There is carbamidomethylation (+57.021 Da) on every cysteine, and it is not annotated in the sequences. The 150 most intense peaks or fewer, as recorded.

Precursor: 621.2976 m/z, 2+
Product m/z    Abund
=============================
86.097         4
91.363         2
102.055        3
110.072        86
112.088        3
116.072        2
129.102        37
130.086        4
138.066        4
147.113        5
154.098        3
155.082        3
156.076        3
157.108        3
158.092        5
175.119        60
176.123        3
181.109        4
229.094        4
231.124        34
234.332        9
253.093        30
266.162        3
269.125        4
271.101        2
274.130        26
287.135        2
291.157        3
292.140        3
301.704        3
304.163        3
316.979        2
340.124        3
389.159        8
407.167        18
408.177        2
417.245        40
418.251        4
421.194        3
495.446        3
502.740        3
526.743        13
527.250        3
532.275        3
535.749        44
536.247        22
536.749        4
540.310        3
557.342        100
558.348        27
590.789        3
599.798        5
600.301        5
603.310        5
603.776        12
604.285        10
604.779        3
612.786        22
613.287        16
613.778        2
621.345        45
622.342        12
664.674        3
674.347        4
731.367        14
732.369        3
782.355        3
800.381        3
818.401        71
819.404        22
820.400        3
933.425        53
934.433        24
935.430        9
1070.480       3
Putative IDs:
* [+43.0058]-KHDSGAADLER: almost certain
Mods: carbamylation on the N-terminus | Monoisotopic mass: 1240.5796 Da | Error: +0.8 ppm | Bond coverage: 10 of 10 | Protein's organism: Homo sapiens | Order taken from the database: none
Matched peaks:
mz,ion
110.072,imm. H
818.401,y8
175.119,y1
933.425,y9
535.749,y10++
417.245,y3
253.093,internal HD
934.433,y9 13C
819.404,y8 13C
612.786,parent-NH3++
536.247,y10++ 13C
407.167,b3-NH3
613.287,parent-NH3++ 13C
731.367,y7
526.743,y10-H2O++
935.430,y9 13C2
603.310,y5
158.092,y1-NH3
418.251,y3 13C
536.749,y10++ 13C2
674.347,y6
86.097,imm. L/I
292.140,b2-NH3
732.369,y7 13C
800.381,y8-H2O
157.108,y1-H2O
102.055,imm. E
1070.480,y10
291.157,b2-H2O
340.124,internal HDS
304.163,y2
176.123,y1 13C
527.250,y10-H2O++ 13C
112.088,imm. R-NH3
532.275,y4
287.135,y2-NH3

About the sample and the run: The sample comes from Homo sapiens. Recorded for this sample: material: lung tissue; clinical group: lung squamous cell carcinoma tumor; method: label-free LC-MS/MS, Q Exactive, basic reversed-phase fractionation; fraction: bRPLC fraction 07. The peptides result from digestion with trypsin. Fragmentation was done with HCD.